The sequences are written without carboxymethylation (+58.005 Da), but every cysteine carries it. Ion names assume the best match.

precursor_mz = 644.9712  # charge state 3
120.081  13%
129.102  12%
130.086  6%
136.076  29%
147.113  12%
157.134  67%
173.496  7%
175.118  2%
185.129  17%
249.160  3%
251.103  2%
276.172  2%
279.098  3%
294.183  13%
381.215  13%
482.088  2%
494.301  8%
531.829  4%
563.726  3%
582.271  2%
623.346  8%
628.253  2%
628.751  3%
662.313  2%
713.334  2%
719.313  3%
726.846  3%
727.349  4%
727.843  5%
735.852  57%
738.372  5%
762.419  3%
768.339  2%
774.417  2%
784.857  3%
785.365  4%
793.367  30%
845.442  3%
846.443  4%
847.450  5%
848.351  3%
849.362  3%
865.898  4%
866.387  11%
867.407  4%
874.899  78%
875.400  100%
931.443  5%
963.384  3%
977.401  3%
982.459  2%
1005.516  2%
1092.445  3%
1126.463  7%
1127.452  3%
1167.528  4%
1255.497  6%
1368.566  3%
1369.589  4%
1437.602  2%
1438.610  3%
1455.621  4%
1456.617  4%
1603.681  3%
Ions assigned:
mz,ion
147.113,y1
294.183,y2
381.215,y3
494.301,y4
623.346,y5
738.372,y6
867.407,y7
1167.528,y10
662.313,y11^2+
735.852,y12^2+
793.367,y13^2+
874.899,y14^2+
931.443,y15^2+
185.129,b2
129.102,y1-H2O
130.086,y1-NH3
276.172,y2-H2O
726.846,y12-H2O^2+
727.349,y12-NH3^2+
784.857,y13-NH3^2+
865.898,y14-H2O^2+
866.387,y14-NH3^2+
768.339,b13-NH3^2+
157.134,a2
251.103,int(YD-CO)
279.098,int(YD)
582.271,int(YDFR)
120.081,immonium F
136.076,immonium Y
785.365,y13-NH3^2+ iso1
875.400,y14^2+ iso1
Potential peptides:
* ALYDFRGENEDELSFK: confident
PTMs: none; Calculated monoisotopic mass: 1931.8901 Da; Error: +0.9 ppm; Matched intensity: 82%; Bond coverage: 13 of 15; From protein: SH3 domain-containing protein 19 (SH3D19, Q5HYK7); Precursor neutral mass: 1931.892 Da

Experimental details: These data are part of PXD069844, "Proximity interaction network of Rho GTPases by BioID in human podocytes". Sample from Homo sapiens. Conditions of this sample: material: immortalized podocytes, streptavidin pulldown; treatment: BioID bait Cdc42; genotype: wild type. The protein sample was treated with trypsin for digestion. The instrument in this experiment was Orbitrap Fusion.